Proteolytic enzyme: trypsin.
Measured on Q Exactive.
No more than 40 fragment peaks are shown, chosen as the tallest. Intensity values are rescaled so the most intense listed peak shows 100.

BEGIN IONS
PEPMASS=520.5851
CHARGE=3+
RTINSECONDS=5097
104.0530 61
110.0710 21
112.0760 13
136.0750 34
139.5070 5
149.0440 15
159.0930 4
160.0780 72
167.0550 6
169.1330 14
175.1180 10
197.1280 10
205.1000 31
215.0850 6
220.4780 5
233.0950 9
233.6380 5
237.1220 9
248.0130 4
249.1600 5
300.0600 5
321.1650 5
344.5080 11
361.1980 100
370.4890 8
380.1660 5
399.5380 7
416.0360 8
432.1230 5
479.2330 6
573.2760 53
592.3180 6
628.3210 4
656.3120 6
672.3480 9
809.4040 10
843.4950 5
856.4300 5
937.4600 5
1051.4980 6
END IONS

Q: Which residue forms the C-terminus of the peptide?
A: Arginine, i.e. R.

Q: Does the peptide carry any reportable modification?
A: Nope.

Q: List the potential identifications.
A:
1. MTYLNQHVPDWR (confident, 99%)

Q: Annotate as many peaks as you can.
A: y1 (175.12), y2 (361.20), y4 (573.28), y5 (672.35), y6 (809.40), y7 (937.46), y8 (1051.50), b2 (233.10), b2-H2O (215.09), a2 (205.10), int VP-CO (169.13), int VP (197.13), int NQH (380.17), int NQHV (479.23), immonium M (104.05), immonium H (110.07), immonium Y (136.08), immonium W (159.09)

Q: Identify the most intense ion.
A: For m/z 361.1980, the assignment is y2: the last 2 residues (WR), charge 1+.

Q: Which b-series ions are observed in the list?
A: b2.

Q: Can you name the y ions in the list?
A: y1, y2, y4, y5, y6, y7 and y8.

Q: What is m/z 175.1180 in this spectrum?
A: You are looking at y1 at m/z 175.1180, which corresponds to the last residue (R), charge 1+.